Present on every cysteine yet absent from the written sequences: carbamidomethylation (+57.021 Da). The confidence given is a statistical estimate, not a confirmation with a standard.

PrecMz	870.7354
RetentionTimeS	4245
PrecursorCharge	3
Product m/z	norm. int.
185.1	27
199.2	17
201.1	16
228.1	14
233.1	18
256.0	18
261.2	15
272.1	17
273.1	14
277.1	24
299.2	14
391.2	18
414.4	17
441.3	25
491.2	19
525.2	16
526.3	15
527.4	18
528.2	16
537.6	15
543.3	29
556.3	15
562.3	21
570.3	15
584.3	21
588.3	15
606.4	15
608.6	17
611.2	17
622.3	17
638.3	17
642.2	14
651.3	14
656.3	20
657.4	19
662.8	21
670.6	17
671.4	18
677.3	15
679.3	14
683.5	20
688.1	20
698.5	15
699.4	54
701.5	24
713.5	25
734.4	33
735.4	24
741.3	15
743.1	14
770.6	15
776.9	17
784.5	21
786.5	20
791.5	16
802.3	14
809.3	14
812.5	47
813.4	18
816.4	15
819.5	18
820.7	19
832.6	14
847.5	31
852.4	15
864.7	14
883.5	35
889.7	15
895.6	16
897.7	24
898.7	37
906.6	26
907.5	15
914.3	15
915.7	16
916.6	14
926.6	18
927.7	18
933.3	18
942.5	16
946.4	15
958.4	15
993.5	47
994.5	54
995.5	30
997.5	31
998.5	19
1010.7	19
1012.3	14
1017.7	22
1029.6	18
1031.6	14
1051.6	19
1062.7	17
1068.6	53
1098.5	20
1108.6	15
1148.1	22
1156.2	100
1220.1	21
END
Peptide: IYDDDFFQNLDGVANALDNVDAR[+10.0083] - confident
Elemental formula: C107[13C]6H166N26[15N]4O41
Precursor mass error: -2.5 ppm
Matched intensity: 17%
Bonds covered: 10 of 22
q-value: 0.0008
Taxon: Homo sapiens
Stretches of unproven order: I1-Y2, F6-L10, D11-V13, N19-A22
Fragment annotation: 185.1 = y1 | 277.1 = b2 | 584.3 = y5 | 622.3 = b5 | 670.6 = y13 2+ | 699.4 = y6 | 812.5 = y7 | 813.4 = y7 isotope | 883.5 = y8 | 997.5 = y9 | 998.5 = y9 isotope | 1068.6 = y10

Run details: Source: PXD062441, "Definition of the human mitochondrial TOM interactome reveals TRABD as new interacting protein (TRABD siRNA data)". Sample organism: Homo sapiens. Sample details: strain: HEK293 Flp-In T-REx; material: whole cell lysate; medium: SILAC DMEM high glucose with 10% dialyzed FBS; time: 72 h after siRNA transfection; silac mix: TRABD siRNA versus non-targeting siRNA. Digestion protease: trypsin. Acquired on Orbitrap Ascend with HCD. Expect fragment mass errors of up to 0.5 m/z.